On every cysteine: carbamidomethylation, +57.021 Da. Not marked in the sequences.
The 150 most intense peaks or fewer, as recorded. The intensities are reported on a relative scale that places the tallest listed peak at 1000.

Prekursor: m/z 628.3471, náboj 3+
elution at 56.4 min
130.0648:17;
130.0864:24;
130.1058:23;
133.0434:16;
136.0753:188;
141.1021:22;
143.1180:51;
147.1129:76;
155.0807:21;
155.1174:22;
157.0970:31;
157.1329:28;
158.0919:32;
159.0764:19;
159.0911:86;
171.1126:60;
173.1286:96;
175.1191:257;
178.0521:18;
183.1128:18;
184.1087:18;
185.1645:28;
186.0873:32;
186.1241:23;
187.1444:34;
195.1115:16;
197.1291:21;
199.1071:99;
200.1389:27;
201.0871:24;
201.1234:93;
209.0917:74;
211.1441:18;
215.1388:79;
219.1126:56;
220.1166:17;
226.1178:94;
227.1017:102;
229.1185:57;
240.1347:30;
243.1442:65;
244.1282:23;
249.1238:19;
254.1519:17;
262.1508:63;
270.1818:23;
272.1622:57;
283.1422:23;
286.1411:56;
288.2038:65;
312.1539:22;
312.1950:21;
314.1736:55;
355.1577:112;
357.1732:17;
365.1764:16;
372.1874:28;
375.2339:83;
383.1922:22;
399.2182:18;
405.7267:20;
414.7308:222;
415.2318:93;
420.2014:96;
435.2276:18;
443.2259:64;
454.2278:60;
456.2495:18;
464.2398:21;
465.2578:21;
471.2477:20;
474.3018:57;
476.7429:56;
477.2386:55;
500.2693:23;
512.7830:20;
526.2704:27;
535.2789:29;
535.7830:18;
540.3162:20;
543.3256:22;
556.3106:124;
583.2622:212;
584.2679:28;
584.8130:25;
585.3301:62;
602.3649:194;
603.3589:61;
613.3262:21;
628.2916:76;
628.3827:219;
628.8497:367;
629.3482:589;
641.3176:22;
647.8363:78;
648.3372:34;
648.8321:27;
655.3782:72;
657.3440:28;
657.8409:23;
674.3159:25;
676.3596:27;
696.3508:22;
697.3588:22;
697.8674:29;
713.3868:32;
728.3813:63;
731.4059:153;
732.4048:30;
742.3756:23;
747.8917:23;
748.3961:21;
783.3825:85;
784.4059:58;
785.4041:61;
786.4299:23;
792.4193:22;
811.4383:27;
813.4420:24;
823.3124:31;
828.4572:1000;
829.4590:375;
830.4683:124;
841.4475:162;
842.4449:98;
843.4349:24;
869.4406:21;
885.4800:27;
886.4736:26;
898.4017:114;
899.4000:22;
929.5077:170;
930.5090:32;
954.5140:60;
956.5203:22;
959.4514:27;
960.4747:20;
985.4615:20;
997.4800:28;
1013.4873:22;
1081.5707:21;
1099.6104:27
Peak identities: y(1) +R (175.1191), y(2) +S (262.1508), y(3) +I (375.2339), y(4) +V (474.3018), y(5) +Q (602.3649), y(6) +E (731.4059), y(7) +P (828.4572), y(7)^2 (414.7308), y(8) +T (929.5077), y(8)^2 (465.2578), y(10) +GL (1099.6104), b(2) +NK (243.1442), b(3) +E (372.1874), b(4) +A (443.2259), b(5) +I (556.3106), b(6) +V (655.3782), b(7) +E (784.4059), b(8) +G (841.4475), b(9) +L (954.5140), b(15)^2 (811.4383), y(1)-17 (158.0919), y(5)-17 (585.3301), y(6)-18 (713.3868), y(7)-18^2 (405.7267), y(8)-18^2 (456.2495), y(9)-18^2 (512.7830), b(2)-17 (226.1178), b(3)-17 (355.1577), b(13)-18^2 (696.3508), a(4) (415.2318), a(8) (813.4420), int(GL-28) (143.1180), int(GL) (171.1126), int(IS-28) (173.1286), int(IS-18) (183.1128), int(LT-28) (187.1444), int(LT-18) (197.1291), int(TP) (199.1071), int(EA) (201.0871), int(IS) (201.1234), int(PE-18) (209.0917), int(LT) (215.1388), int(PE) (227.1017), int(VE) (229.1185), int(GLT-18) (254.1519), int(GLT) (272.1622), int(VEG) (286.1411), int(EAI) (314.1736), int(PEQV) (454.2278), y(6) 13C (732.4048), y(7) 13C (829.4590), y(7) 13C2 (830.4683), b(8) 13C (842.4449), y(8) 13C (930.5090)
Proposed peptide: NKEAIVEGLTPEQVISR
Certainty: 99%
Theoretical neutral mass: 1882.0160 Da
Mass error: +1.8 ppm
Share of listed intensity explained: 55%
Bond coverage: 15 of 16
Order not fixed by the main ion series: N1-K2

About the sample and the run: The sample was sourced from Dreissena polymorpha. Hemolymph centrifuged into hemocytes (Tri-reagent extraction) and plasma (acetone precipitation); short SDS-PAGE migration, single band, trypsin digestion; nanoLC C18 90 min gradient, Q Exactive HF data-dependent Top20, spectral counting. Proteolysis: trypsin. Acquired on Q Exactive HF.